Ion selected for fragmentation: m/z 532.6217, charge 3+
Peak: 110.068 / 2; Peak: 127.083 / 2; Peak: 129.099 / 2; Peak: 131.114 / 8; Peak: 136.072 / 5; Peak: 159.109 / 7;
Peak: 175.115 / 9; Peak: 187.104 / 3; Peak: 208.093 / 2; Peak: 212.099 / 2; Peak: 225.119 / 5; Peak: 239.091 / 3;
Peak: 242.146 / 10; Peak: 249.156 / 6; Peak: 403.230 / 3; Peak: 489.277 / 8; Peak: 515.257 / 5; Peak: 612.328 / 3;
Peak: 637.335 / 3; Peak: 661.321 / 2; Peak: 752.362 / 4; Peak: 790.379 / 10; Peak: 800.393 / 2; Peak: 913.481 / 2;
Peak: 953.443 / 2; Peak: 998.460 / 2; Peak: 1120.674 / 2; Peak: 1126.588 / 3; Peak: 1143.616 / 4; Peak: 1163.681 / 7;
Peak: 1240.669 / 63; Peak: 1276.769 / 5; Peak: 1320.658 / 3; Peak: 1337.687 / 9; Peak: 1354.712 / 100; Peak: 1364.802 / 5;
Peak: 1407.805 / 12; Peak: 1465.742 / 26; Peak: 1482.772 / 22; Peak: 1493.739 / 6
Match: LQNPNVIREEVER
Reliability: 99%
PTMs: none
Calculated mass: 1594.8427 Da
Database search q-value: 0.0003
Neutral mass: 1594.843 Da
Residues the ladder does not order: N5-R8, V11-R13
What each peak is:
403.230  y3
612.328  y10-17^2
661.321  y5
800.393  y6-17
913.481  y7-17
1126.588  y9-17
1143.616  y9
1240.669  y10
1337.687  y11-17
1354.712  y11
1465.742  y12-17
1482.772  y12

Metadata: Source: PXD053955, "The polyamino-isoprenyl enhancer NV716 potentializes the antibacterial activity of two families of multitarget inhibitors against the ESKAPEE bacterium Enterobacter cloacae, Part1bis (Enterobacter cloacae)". Sample from Enterobacter cloacae. Experimental condition: strain: ATCC 23355; material: cell lysate; extract: streptavidin enrichment of click-labelled proteins. The sample was digested using trypsin. Spectrometer: Q Exactive Plus. Charge deconvolution was applied to those fragments whose charge was readable.